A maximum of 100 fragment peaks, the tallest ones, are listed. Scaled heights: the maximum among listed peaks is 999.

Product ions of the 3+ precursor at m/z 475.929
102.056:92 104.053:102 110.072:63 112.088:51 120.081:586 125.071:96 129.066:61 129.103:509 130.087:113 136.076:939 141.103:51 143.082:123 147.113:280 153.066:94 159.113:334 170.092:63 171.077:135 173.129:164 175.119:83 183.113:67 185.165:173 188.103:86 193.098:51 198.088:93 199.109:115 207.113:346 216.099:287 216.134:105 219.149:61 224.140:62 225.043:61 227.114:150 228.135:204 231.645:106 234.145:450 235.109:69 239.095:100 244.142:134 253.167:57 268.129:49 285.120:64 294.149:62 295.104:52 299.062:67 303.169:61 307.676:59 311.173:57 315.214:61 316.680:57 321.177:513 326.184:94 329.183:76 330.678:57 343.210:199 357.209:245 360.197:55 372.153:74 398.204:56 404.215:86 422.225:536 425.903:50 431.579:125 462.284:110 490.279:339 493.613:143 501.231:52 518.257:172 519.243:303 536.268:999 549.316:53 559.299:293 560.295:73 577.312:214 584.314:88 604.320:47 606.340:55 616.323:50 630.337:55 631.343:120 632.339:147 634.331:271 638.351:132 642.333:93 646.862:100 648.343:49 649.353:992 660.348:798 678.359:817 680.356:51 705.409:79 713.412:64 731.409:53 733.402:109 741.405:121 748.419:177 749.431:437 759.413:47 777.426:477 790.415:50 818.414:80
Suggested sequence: SRVFSTVINTSSK
Probability: 0.99
Other contenders: none close
Modifications: none; Molecular formula: C61H104N18O21; Calculated mass: 1424.7623 Da; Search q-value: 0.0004; Source protein: Lipoprotein (NITMOv2_0584, A0A0K2G7W4); Residues: 136-148; Protein's organism: Nitrospira moscoviensis
Interpreted peaks: 112.09 imm(R-NH3); 120.08 imm(F); 129.10 y1-H2O; 130.09 y1-NH3; 147.11 y1; 188.10 internal-NT-CO; 198.09 internal-NT-H2O; 207.11 internal-FS-CO; 216.10 internal-NT; 216.13 y2-H2O; 227.11 b2-NH3; 228.14 internal-IN; 234.15 y2; 235.11 internal-FS; 244.14 b2; 303.17 y3-H2O; 311.17 internal-INT-H2O; 315.21 a3; 321.18 y3; 326.18 b3-NH3; 329.18 internal-INT; 330.68 b6-H2O²⁺; 343.21 b3; 404.22 y4-H2O; 422.23 y4; 462.28 a4; 490.28 b4; 518.26 y5-H2O; 519.24 y5-NH3; 536.27 y5; 549.32 a5; 559.30 b5-H2O; 577.31 b5; 631.34 y6-H2O; 649.35 y6; 660.35 b6-H2O; 678.36 b6; 748.42 y7; 749.43 a7; 759.41 b7-H2O; 777.43 b7

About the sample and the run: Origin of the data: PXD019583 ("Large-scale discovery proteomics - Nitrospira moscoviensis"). The sample was taken from Nitrospira moscoviensis. Recorded for this sample: strain: M-1; genome: NZ_CP011801.1; material: cells; medium: NOB mineral salts medium with nitrite; setting: membrane bioreactor, steady state; extract: membrane protein fraction (DDM solubilised). The digesting enzyme was trypsin. Analysis was carried out on Q Exactive.